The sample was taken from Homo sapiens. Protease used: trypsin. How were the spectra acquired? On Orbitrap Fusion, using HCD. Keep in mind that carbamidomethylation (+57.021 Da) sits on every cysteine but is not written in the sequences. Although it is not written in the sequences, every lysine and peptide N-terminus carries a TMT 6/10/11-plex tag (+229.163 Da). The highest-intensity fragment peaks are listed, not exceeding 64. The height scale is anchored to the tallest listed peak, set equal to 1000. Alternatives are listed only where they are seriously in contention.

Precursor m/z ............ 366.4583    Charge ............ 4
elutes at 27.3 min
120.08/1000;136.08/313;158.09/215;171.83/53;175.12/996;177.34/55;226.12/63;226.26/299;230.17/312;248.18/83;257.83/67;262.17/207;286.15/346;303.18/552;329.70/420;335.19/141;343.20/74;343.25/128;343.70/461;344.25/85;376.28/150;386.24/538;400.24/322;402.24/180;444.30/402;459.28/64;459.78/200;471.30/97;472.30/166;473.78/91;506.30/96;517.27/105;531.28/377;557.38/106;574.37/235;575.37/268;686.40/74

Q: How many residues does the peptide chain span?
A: Residue count: 9.

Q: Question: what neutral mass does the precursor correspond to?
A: Take the m/z, subtract 1.00728, multiply what remains by 4, and you get 1461.804 Da.

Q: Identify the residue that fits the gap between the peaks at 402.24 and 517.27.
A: They sit 115.03 apart, and that matches aspartate (D) (residue mass 115.03).

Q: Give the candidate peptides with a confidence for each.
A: RHYLFDVQR
Assignment confidence: 99%
Not ruled out: n/a

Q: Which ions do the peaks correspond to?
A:
175.12 → y(1)
303.18 → y(2)
402.24 → y(3)
517.27 → y(4)
262.17 → b(2)++
343.70 → b(3)++
400.24 → b(4)++
473.78 → b(5)++
531.28 → b(6)++
158.09 → y(1)-NH3
286.15 → y(2)-NH3
506.30 → b(2)-NH3
335.19 → b(3)-NH3++
120.08 → imm. F
136.08 → imm. Y
230.17 → intact tag

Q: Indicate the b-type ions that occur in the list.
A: b2, b3, b4, b5 and b6.

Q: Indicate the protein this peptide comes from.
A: ATP synthase peripheral stalk subunit b, mitochondrial (ATP5PB, P24539), residues 163 to 171.

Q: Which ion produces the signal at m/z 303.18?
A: You are looking at y(2) at m/z 303.18, which corresponds to the last 2 residues (QR), charge 1+.

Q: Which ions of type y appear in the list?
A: y1, y2, y3 and y4.